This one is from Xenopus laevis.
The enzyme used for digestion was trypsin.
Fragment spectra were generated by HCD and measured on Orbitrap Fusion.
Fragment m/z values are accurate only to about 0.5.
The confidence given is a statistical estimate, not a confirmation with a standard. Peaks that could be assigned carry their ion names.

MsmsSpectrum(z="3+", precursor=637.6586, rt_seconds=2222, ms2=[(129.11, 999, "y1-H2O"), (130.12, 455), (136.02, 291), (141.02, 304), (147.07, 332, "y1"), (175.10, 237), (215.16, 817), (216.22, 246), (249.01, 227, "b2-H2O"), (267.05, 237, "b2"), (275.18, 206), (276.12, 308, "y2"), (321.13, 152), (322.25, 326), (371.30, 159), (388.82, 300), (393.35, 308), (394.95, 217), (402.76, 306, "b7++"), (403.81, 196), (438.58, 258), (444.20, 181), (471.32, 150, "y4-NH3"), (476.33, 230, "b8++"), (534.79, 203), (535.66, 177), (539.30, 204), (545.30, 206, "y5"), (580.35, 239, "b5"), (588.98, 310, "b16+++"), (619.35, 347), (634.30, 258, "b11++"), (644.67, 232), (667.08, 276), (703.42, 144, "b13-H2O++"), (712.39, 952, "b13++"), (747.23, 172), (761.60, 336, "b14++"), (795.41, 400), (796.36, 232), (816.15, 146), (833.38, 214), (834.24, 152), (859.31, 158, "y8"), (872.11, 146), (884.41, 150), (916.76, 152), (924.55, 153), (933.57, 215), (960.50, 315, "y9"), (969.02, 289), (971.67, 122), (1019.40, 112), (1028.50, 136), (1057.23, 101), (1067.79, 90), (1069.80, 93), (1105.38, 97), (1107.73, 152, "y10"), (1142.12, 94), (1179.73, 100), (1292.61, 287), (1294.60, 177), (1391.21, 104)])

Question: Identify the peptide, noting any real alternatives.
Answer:
#1 HEEAISHFTQSVGVIEK | 0.99

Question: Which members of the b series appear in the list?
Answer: b2, b5, b7, b8, b11, b13, b14 and b16.

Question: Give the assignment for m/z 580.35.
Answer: The m/z 580.35 peak is b5, meaning the first 5 residues (HEEAI), charge 1+.